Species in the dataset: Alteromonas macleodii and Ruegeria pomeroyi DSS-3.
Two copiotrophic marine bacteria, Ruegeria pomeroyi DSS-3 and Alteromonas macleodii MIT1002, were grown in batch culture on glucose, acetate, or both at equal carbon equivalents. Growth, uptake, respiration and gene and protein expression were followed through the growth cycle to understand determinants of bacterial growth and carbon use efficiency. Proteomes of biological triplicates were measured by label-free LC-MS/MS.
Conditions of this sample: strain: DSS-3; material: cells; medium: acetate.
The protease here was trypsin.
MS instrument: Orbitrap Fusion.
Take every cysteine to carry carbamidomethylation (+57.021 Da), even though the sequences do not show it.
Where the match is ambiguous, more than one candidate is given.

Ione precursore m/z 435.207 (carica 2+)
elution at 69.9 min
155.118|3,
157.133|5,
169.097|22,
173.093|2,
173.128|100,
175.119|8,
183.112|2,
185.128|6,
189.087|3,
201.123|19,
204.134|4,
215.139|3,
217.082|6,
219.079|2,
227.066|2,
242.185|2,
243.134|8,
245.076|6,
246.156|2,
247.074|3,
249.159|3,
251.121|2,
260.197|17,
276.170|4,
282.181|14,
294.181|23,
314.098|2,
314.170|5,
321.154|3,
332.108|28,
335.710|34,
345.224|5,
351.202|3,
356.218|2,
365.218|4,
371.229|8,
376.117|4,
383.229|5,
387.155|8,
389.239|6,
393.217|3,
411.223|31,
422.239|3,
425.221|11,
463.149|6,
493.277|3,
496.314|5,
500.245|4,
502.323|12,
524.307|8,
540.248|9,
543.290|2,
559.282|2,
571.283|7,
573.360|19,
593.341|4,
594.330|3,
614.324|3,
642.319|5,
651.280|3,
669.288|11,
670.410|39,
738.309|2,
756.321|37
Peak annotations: 294.181 [y2], 425.221 [y3], 540.248 [y4], 669.288 [y5], 756.321 [y6], 201.123 [b2], 276.170 [y2-18], 651.280 [y5-18], 738.309 [y6-18], 183.112 [b2-18], 173.128 [a2], 314.098 [SED-18 internal], 332.108 [SED internal], 376.117 [EDM internal], 463.149 [SEDM internal]
Sequence: LSEDMFK (confidence 0.99)
PTMs: none; Calculated mass: 868.4001 Da; Matched intensity: 42%; Bonds covered: 5 of 6; From protein: TRAP transporter large permease protein (SPO3663, Q5LMA0); Taxon: Ruegeria pomeroyi; Measured neutral mass: 868.399 Da
Likely interfering peptide: TVPAIELK/2 at m/z 435.77, with 260.197 [y2], 389.239 [y3], 502.323 [y4], 573.360 [y5], 670.410 [y6]